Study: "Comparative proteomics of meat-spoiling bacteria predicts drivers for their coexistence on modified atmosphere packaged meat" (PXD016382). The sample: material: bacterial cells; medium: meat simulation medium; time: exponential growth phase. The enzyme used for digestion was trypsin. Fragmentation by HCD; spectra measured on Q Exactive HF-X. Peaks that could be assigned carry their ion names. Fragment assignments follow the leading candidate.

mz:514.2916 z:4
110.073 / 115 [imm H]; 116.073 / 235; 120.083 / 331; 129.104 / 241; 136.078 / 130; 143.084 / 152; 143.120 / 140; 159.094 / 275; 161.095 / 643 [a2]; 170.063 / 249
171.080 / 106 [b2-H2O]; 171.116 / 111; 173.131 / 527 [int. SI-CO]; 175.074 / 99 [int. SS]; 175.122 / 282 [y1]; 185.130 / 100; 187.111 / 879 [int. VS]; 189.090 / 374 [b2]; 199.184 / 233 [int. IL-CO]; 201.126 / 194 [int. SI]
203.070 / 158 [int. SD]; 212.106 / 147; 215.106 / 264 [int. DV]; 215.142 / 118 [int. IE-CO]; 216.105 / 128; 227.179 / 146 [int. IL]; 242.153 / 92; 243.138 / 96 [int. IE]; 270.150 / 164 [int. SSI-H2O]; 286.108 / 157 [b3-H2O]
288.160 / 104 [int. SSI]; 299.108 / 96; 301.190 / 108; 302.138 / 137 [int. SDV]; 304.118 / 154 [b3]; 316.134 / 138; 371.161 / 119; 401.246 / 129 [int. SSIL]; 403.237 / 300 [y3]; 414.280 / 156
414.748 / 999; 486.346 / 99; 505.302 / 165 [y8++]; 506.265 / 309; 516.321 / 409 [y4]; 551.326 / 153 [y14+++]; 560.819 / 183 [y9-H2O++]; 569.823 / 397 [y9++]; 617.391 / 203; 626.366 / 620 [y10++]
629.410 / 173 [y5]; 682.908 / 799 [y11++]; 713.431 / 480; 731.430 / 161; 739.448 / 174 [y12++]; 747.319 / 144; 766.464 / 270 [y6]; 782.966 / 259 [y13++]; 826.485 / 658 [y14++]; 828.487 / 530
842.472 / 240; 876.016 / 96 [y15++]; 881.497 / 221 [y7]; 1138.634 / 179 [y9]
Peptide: TSDVSSILIEKDHLIVER [99%]
Modified residues: none | Intensity explained: 62% | Backbone bonds with an ion: 15 of 17 | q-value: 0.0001 | Neutral mass: 2053.137 Da | Stretches of unproven order: T1-S2, V16-E17